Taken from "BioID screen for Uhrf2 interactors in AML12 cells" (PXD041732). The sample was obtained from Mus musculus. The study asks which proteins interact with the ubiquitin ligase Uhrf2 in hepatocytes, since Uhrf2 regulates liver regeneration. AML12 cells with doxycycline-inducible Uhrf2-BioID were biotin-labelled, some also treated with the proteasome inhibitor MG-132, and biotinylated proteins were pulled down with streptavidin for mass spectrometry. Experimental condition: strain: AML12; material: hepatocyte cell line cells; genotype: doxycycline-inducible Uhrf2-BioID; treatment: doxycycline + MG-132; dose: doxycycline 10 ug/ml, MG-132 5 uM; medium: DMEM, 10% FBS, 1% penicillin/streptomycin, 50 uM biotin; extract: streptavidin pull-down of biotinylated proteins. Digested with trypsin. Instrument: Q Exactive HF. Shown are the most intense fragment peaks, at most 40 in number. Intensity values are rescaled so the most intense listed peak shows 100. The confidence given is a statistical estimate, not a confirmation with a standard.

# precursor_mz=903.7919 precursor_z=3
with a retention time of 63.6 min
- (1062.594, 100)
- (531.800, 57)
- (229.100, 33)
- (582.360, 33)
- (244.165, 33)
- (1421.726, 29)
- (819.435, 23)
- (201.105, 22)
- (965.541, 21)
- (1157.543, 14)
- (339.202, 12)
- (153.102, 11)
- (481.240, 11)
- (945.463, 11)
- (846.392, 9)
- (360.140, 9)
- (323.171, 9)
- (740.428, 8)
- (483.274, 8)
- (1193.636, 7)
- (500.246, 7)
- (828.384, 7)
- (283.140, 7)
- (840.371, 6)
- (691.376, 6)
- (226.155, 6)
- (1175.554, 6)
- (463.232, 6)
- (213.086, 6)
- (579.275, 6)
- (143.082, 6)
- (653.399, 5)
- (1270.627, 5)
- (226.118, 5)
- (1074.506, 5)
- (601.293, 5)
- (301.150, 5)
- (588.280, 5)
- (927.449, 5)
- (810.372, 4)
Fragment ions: b2 at 143.082, int. PM-CO at 201.105, int. PQ at 226.118, y2-H2O at 226.155, int. PM at 229.100, y2 at 244.165, b4-H2O at 283.140, b4 at 301.150, int. PPQ at 323.171, int. PIQ at 339.202, int. PMM at 360.140, int. PPQSA at 481.240, y9²⁺ at 483.274, b6 at 500.246, y10²⁺ at 531.800, y5 at 582.360, b7 at 601.293, y6 at 653.399, y7 at 740.428, b10-H2O at 828.384, b10 at 846.392, b11-H2O at 927.449, b11 at 945.463, y9 at 965.541, y10 at 1062.594, b12 at 1074.506, b13-H2O at 1157.543, b13 at 1175.554, y11 at 1193.636, b14-H2O at 1270.627, y13 at 1421.726
Matches:
#1 AAASAQTSSAVETLPMMPPQSAPIQPK (prob. 99%)
Modifications: none; Formula: C116H193N31O39S2; Theoretical neutral mass: 2708.3513 Da; Mass error: +0.9 ppm; Intensity explained: 87%; Neutral mass: 2708.354 Da